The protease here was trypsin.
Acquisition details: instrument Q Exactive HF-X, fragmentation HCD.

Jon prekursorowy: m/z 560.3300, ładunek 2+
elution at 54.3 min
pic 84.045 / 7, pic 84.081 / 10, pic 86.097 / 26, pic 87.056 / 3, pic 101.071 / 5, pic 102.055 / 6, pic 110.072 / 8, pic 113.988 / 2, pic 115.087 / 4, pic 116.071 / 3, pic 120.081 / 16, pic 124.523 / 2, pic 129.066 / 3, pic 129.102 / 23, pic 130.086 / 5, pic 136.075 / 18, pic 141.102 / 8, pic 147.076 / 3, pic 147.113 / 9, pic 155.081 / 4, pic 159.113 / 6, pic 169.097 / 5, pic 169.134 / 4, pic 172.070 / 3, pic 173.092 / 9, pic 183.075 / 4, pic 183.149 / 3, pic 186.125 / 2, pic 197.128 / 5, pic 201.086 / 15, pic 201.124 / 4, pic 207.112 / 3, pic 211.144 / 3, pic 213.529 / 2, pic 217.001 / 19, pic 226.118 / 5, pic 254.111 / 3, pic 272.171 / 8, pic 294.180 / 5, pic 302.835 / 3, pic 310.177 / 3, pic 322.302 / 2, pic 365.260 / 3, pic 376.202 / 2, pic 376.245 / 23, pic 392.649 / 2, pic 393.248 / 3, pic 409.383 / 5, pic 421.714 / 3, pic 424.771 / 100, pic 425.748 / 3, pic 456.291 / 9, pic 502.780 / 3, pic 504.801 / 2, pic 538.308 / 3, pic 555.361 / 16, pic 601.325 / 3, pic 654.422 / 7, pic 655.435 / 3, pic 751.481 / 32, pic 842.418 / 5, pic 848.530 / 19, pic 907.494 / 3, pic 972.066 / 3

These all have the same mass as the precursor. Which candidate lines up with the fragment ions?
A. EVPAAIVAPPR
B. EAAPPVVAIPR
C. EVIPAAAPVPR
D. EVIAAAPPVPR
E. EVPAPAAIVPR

Answer: B

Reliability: 99%
Matched peaks: y2 = 272.171, y4 = 456.291, y5 = 555.361, y6 = 654.422, y7 = 751.481, y7²⁺ = 376.245, y8 = 848.530, y8²⁺ = 424.771, b2 = 201.086, b2-H2O = 183.075, b3-H2O = 254.111, a1 = 102.055, a2 = 173.092, int. AP-CO = 141.102, int. AP = 169.097, int. PV-CO = 169.134, int. IP-CO = 183.149, int. PV = 197.128, int. IP = 211.144, int. PPV = 294.180, int. PPVV = 393.248, immonium E-H2O = 84.045, immonium L/I = 86.097